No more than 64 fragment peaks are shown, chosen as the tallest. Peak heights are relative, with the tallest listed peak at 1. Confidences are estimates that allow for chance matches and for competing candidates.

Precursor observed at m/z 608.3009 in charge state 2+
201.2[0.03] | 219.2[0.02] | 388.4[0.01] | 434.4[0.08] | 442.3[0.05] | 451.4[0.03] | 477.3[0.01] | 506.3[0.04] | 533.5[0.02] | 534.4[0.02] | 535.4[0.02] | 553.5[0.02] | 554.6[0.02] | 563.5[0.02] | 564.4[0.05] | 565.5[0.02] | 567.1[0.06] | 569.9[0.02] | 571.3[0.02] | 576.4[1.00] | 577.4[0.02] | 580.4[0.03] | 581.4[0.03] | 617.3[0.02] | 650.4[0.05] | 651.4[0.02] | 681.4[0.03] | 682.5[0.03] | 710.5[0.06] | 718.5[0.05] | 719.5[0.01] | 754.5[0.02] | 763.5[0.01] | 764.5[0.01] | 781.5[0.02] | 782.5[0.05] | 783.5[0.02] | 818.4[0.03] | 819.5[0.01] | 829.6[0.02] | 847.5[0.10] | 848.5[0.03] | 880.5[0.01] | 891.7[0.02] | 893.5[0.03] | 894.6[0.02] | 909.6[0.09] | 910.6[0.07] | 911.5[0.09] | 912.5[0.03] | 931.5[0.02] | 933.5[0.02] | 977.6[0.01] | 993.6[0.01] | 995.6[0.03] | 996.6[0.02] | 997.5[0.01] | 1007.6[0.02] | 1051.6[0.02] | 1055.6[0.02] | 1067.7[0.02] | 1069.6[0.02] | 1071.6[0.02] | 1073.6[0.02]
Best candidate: (+304.21)-EFEM(+15.99)SPR (confidence 0.85); alternatively none of these (confidence 0.15)
Mods: an iTRAQ 8-plex tag on the N-terminus and oxidation on M4; Chemical formula: C45[13C]7H82N13[15N]O17S; Calculated monoisotopic mass: 1214.5908 Da; Error: -2.9 ppm; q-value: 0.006; Neutral mass: 1214.587 Da
Annotation:
201.2[0.03] ? | 219.2[0.02] ? | 388.4[0.01] ? | 434.4[0.08] b1 | 442.3[0.05] ? | 451.4[0.03] ? | 477.3[0.01] ? | 506.3[0.04] y4 | 533.5[0.02] ? | 534.4[0.02] ? | 535.4[0.02] ? | 553.5[0.02] ? | 554.6[0.02] ? | 563.5[0.02] ? | 564.4[0.05] ? | 565.5[0.02] ? | 567.1[0.06] ? | 569.9[0.02] ? | 571.3[0.02] ? | 576.4[1.00] ? | 577.4[0.02] ? | 580.4[0.03] ? | 581.4[0.03] b2 | 617.3[0.02] y5-H2O | 650.4[0.05] ? | 651.4[0.02] ? | 681.4[0.03] ? | 682.5[0.03] ? | 710.5[0.06] b3 | 718.5[0.05] ? | 719.5[0.01] ? | 754.5[0.02] ? | 763.5[0.01] ? | 764.5[0.01] ? | 781.5[0.02] ? | 782.5[0.05] y6 | 783.5[0.02] y6 13C | 818.4[0.03] ? | 819.5[0.01] ? | 829.6[0.02] ? | 847.5[0.10] ? | 848.5[0.03] ? | 880.5[0.01] ? | 891.7[0.02] ? | 893.5[0.03] ? | 894.6[0.02] ? | 909.6[0.09] ? | 910.6[0.07] ? | 911.5[0.09] ? | 912.5[0.03] ? | 931.5[0.02] ? | 933.5[0.02] ? | 977.6[0.01] ? | 993.6[0.01] ? | 995.6[0.03] ? | 996.6[0.02] ? | 997.5[0.01] ? | 1007.6[0.02] ? | 1051.6[0.02] ? | 1055.6[0.02] ? | 1067.7[0.02] ? | 1069.6[0.02] ? | 1071.6[0.02] ? | 1073.6[0.02] ?

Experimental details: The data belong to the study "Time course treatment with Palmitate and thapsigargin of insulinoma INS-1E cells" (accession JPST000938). Sample: Rattus rattus. The sample: material: INS-1E insulinoma cells; strain: INS-1E. The sample was digested using trypsin. Run on LTQ Orbitrap Velos, fragmented with CID. The fragment scans are low resolution (about ±0.5 m/z).